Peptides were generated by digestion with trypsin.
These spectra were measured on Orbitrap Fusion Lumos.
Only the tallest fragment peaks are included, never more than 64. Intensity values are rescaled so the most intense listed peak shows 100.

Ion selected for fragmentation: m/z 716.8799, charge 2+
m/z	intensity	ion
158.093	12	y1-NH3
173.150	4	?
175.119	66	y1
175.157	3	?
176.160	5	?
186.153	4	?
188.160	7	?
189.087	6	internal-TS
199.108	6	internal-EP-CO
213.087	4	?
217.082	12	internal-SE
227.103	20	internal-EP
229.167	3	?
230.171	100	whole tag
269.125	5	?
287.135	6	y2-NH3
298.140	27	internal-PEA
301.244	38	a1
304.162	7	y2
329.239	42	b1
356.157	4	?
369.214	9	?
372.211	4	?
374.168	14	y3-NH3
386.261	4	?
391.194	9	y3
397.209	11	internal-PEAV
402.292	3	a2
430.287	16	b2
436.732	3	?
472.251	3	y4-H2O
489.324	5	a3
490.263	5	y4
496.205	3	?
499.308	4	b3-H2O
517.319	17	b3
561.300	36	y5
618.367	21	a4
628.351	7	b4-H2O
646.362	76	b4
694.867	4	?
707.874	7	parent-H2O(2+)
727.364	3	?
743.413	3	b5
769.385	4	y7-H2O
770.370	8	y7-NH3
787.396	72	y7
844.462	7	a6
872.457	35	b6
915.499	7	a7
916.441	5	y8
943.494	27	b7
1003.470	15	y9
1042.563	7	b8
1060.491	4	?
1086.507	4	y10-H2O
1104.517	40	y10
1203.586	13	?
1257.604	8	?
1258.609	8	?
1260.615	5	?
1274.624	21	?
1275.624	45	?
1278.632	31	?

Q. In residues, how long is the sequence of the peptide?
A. A total of 11 residues.

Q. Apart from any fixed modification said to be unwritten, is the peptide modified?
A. Yes. Modification list: a TMT 6/10/11-plex tag on the N-terminus.

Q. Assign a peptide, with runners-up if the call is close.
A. (+229.16)-VTSEPEAVSER
Estimated confidence: 0.99

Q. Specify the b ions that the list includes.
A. b1, b2, b3, b4, b5, b6, b7 and b8.